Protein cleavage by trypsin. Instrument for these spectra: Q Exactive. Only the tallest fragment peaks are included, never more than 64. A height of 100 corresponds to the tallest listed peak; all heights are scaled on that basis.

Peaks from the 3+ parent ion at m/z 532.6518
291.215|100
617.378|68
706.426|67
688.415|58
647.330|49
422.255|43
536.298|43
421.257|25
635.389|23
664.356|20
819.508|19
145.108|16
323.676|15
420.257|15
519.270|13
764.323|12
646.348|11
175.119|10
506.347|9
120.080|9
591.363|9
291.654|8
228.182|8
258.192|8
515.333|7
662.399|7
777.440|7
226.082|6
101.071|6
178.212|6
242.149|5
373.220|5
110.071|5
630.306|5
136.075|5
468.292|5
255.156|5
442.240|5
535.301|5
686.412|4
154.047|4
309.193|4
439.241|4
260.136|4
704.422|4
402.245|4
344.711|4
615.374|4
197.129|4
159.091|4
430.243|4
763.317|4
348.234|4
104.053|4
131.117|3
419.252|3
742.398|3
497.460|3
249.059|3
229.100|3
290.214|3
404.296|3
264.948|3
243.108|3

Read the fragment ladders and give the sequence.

The precursor at m/z 532.6518 with charge 3+ has a neutral mass of 1594.934 Da.

y ladder, starting at 19.018 for water plus a proton, read from the C-terminus:
y1 291.215: +272.197 = K(+144.10)
y2 422.255: +131.040 = M
y3 536.298: +114.043 = N
y4 664.356: +128.058 = Q
y5 777.440: +113.084 = L/I
From the last y ion to the whole peptide (MH+): 818.50 = a stretch that the mass alone does not identify

Beginning at a proton (1.007), read the b ions from the N-terminus:
b1 258.192: +257.185 = L/I with the terminal +144.10
b2 421.257: +163.065 = Y
b4 635.389: +214.132 = possibly L/I + T (order not shown)
b5 706.426: +71.037 = A
b6 819.508: +113.082 = L/I

The steps fix (itraq4)-LY<gap 214.132>ALLQNMK(itraq4), where a mass stands for residues that they leave open. I and L are not distinguished.

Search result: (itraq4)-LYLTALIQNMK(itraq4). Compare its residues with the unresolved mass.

Gap 214.132 -> LT (214.132)
The whole peptide comes to 1594.936 Da, against 1594.934 measured.

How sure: high
What each peak is: [(291.215, "y1"), (422.255, "y2"), (536.298, "y3"), (664.356, "y4"), (777.440, "y5"), (258.192, "b1"), (421.257, "b2"), (635.389, "b4"), (706.426, "b5"), (819.508, "b6"), (519.270, "y3-NH3"), (260.136, "y3-NH3²⁺"), (646.348, "y4-H2O"), (647.330, "y4-NH3"), (617.378, "b4-H2O"), (688.415, "b5-H2O"), (506.347, "a3"), (242.149, "int(IQ)"), (243.108, "int(QN)"), (101.071, "imm. Q"), (104.053, "imm. M"), (136.075, "imm. Y"), (145.108, "cleaved tag")]